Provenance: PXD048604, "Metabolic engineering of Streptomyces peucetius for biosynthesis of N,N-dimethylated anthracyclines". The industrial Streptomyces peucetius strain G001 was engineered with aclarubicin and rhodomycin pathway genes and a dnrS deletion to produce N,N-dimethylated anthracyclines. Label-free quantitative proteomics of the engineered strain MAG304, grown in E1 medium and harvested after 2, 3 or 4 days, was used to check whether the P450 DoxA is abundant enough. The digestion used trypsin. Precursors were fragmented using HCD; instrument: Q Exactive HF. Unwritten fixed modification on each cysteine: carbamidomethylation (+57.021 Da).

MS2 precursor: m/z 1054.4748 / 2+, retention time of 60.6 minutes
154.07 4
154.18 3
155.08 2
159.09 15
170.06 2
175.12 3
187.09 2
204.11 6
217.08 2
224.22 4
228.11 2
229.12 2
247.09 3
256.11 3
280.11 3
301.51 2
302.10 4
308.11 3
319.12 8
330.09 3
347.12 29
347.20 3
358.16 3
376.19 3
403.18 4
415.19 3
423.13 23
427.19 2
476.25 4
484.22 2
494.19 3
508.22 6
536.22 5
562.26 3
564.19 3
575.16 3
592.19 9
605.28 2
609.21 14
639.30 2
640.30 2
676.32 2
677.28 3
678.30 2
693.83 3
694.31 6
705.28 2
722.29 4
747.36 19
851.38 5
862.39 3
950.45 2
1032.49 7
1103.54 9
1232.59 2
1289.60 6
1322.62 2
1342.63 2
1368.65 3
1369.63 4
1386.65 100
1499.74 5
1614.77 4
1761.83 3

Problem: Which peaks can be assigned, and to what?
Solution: 175.12 (y1) | 347.20 (y3) | 476.25 (y4) | 605.28 (y5) | 747.36 (y7) | 862.39 (y8) | 1032.49 (y10) | 1103.54 (y11) | 1289.60 (y13) | 1386.65 (y14) | 693.83 (y14^2) | 1499.74 (y15) | 1614.77 (y16) | 1761.83 (y17) | 347.12 (b2) | 494.19 (b3) | 609.21 (b4) | 722.29 (b5) | 1368.65 (y14-H2O) | 1369.63 (y14-NH3) | 319.12 (a2) | 155.08 (internal-PG) | 229.12 (internal-DI) | 280.11 (internal-CF-CO) | 308.11 (internal-CF) | 376.19 (internal-FDI) | 423.13 (internal-CFD) | 536.22 (internal-CFDI) | 159.09 (immonium W)

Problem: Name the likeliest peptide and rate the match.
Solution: WCFDIPGEAGLDAAEETAR
Conf.: 0.99

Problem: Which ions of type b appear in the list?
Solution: b2, b3, b4 and b5.

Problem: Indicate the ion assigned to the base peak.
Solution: m/z 1386.65 is labelled y14, which refers to the last 14 residues (PGEAGLDAAEETAR), charge 1+.

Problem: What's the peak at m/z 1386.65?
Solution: The peak at m/z 1386.65 is y14: the last 14 residues (PGEAGLDAAEETAR), charge 1+.

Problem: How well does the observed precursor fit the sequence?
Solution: Calc. m/z 1054.4731, error +1.6 ppm.